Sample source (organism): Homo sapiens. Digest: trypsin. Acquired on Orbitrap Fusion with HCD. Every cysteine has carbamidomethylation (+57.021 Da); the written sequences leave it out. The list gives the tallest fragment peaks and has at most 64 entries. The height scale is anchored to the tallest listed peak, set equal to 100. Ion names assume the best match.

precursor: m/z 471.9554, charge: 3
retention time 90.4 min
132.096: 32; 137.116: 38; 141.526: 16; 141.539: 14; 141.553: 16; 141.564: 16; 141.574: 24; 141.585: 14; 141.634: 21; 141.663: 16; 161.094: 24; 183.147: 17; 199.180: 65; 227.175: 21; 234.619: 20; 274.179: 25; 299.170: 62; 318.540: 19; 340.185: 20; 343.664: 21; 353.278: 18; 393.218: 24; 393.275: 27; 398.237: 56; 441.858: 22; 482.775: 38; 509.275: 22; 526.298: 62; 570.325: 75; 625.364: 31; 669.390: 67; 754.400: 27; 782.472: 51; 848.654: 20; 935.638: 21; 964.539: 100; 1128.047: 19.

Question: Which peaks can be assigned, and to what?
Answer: y3 299.170, y4 398.237, y5 526.298, y6 625.364, y7 754.400, y9 964.539, y9(2+) 482.775, b2 227.175, y3-17(2+) 141.574, y5-17 509.275, a2 199.180, int PIE 340.185

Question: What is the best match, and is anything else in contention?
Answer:
1. ILSK[+8.0142]PIEVQVGGR[+10.0083], probability 99%